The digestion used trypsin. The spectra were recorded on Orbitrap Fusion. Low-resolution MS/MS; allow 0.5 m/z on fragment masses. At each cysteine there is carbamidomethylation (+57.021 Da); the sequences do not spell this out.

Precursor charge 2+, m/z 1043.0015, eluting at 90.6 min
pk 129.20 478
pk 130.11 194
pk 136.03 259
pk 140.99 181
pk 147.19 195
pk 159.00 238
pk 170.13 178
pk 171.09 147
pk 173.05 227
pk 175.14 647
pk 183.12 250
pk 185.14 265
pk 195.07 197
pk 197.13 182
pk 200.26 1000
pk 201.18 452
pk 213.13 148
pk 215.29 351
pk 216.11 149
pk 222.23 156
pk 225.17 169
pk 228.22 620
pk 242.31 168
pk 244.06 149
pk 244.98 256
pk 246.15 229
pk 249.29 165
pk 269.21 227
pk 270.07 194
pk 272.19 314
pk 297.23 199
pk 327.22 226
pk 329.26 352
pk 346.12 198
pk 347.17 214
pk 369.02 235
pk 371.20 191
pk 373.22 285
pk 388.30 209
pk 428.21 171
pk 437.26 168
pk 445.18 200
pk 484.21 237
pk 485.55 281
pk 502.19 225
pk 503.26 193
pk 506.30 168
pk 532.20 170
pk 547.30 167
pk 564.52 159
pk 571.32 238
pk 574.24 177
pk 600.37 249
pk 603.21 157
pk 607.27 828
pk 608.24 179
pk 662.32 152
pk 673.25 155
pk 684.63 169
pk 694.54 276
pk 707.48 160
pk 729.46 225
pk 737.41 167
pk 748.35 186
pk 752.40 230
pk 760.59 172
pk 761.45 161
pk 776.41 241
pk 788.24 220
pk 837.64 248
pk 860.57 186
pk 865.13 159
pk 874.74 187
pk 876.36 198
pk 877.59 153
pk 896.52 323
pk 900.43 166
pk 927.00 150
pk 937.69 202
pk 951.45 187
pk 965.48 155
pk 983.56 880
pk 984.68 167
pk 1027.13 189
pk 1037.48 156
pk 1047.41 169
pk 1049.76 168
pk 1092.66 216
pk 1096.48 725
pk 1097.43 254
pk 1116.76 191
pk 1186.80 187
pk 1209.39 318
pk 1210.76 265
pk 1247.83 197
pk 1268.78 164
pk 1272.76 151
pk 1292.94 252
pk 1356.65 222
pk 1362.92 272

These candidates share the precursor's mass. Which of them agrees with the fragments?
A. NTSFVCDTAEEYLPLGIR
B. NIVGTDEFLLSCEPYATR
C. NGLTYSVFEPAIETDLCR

NIVGTDEFLLSCEPYATR (B). Ion matches (b and y): 2 for A, 14 for B and 3 for C.

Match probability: 0.99
Ion assignments:
136.03 → immonium Y
175.14 → y1
200.26 → a2
228.22 → b2
327.22 → b3
329.26 → y3-H2O
347.17 → y3
600.37 → b6
607.27 → y5
608.24 → y5 iso1
729.46 → b7
876.36 → b8
896.52 → y7
965.48 → y8-H2O
983.56 → y8
984.68 → y8 iso1
1096.48 → y9
1097.43 → y9 iso1
1209.39 → y10
1356.65 → y11